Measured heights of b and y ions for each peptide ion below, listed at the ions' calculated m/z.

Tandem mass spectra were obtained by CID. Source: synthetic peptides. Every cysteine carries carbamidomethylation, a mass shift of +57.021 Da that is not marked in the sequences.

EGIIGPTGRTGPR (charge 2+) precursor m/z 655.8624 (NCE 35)
187.071, int 2 [b2]
272.172, int 5 [y2]
300.155, int 9 [b3]
322.185, int 1 [y6++]
329.193, int 6 [y3]
413.239, int 6 [b4]
421.236, int 4 [y8++]
430.241, int 8 [y4]
441.246, int 6 [b9++]
449.746, int 11 [y9++]
470.261, int 4 [b5]
506.288, int 16 [y10++]
520.280, int 6 [b11++]
562.830, int 6 [y11++]
567.314, int 2 [b6]
586.342, int 5 [y5]
591.341, int 100 [y12++]
643.363, int 8 [y6]
668.361, int 5 [b7]
725.383, int 3 [b8]
744.411, int 1 [y7]
841.464, int 5 [y8]
881.484, int 45 [b9]
898.485, int 9 [y9]
982.532, int 3 [b10]
1011.569, int 2 [y10]
1039.553, int 5 [b11]
1124.653, int 1 [y11]
1136.606, int 4 [b12]
1181.675, int 5 [y12]

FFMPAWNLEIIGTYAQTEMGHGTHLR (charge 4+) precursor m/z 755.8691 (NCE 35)
240.802, int 1 [y6+++]
288.203, int 1 [y2]
292.169, int 1 [y5++]
295.144, int 14 [b2]
303.489, int 1 [y8+++]
346.503, int 1 [y9+++]
380.186, int 1 [y10+++]
389.209, int 1 [y7++]
425.262, int 1 [y3]
426.185, int 9 [b3]
446.551, int 1 [y12+++]
519.251, int 1 [y9++]
523.237, int 1 [b4]
526.310, int 1 [y4]
534.588, int 1 [y14+++]
553.595, int 1 [y15+++]
569.775, int 3 [y10++]
583.331, int 2 [y5]
591.290, int 9 [y16+++]
594.274, int 3 [b5]
628.984, int 4 [y17+++]
633.804, int 4 [y11++]
669.323, int 19 [y12++]
671.999, int 3 [y18+++]
720.390, int 2 [y6]
747.708, int 6 [y20+++]
750.854, int 1 [y13++]
777.411, int 2 [y7]
780.354, int 10 [b6]
801.378, int 28 [y14++]
829.889, int 100 [y15++]
886.431, int 37 [y16++]
894.397, int 3 [b7]
908.452, int 1 [y8]
911.758, int 2 [b24+++]
942.973, int 18 [y17++]
949.453, int 1 [b25+++]
958.467, int 1 [y25+++]
1007.481, int 14 [b8]
1007.494, int 14 [y18++]
1037.495, int 1 [y9]
1121.058, int 2 [y20++]
1136.523, int 11 [b9]
1138.542, int 2 [y10]
1214.097, int 1 [y21++]
1219.569, int 1 [b21++]
1248.080, int 1 [b22++]
1249.607, int 13 [b10]
1249.616, int 13 [y22++]
1266.601, int 1 [y11]
1298.142, int 1 [y23++]
1298.604, int 1 [b23++]
1337.638, int 1 [y12]
1362.692, int 1 [b11]
1363.662, int 1 [y24++]
1419.713, int 1 [b12]
1520.761, int 1 [b13]

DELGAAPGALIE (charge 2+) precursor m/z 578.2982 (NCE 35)
245.077, int 4 [b2]
261.145, int 3 [y2]
358.161, int 3 [b3]
374.229, int 2 [y3]
415.182, int 2 [b4]
445.266, int 1 [y4]
486.219, int 63 [b5]
502.287, int 1 [y5]
557.257, int 54 [b6]
599.340, int 65 [y6]
654.309, int 1 [b7]
670.377, int 100 [y7]
711.331, int 1 [b8]
741.414, int 2 [y8]
782.368, int 3 [b9]
798.436, int 4 [y9]
895.452, int 10 [b10]
911.520, int 2 [y10]
1008.536, int 16 [b11]

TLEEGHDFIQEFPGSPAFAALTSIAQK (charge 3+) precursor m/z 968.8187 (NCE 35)
275.171, int 1 [y2]
324.190, int 1 [y6++]
334.156, int 1 [b6++]
344.182, int 1 [b3]
346.208, int 4 [y3]
416.250, int 1 [y8++]
459.293, int 5 [y4]
465.204, int 1 [b8++]
473.224, int 1 [b4]
525.303, int 1 [y10++]
530.246, int 1 [b5]
546.325, int 10 [y5]
560.822, int 1 [y11++]
585.775, int 3 [b10++]
609.348, int 12 [y12++]
647.372, int 13 [y6]
650.296, int 25 [b11++]
667.305, int 3 [b6]
681.375, int 1 [y14++]
723.830, int 16 [b12++]
729.901, int 100 [y15++]
760.456, int 11 [y7]
772.357, int 7 [b13++]
782.332, int 1 [b7]
800.868, int 3 [b14++]
803.435, int 20 [y16++]
831.493, int 13 [y8]
844.384, int 39 [b15++]
867.957, int 2 [y17++]
892.910, int 1 [b16++]
902.531, int 14 [y9]
928.429, int 8 [b17++]
929.400, int 6 [b8]
931.986, int 7 [y18++]
988.528, int 1 [y19++]
1042.484, int 12 [b9]
1049.599, int 12 [y10]
1062.062, int 1 [y20++]
1073.000, int 12 [b20++]
1120.636, int 6 [y11]
1170.543, int 8 [b10]
1216.616, int 1 [y23++]
1217.689, int 52 [y12]
1281.137, int 4 [y24++]
1299.585, int 17 [b11]
1304.721, int 6 [y13]
1345.658, int 1 [y25++]
1361.742, int 5 [y14]
1402.201, int 1 [y26++]
1446.654, int 51 [b12]
1458.795, int 44 [y15]
1543.706, int 1 [b13]
1600.728, int 1 [b14]
1605.864, int 1 [y16]
1687.760, int 6 [b15]
1734.906, int 1 [y17]
1784.813, int 1 [b16]
1855.850, int 1 [b17]
1862.965, int 1 [y18]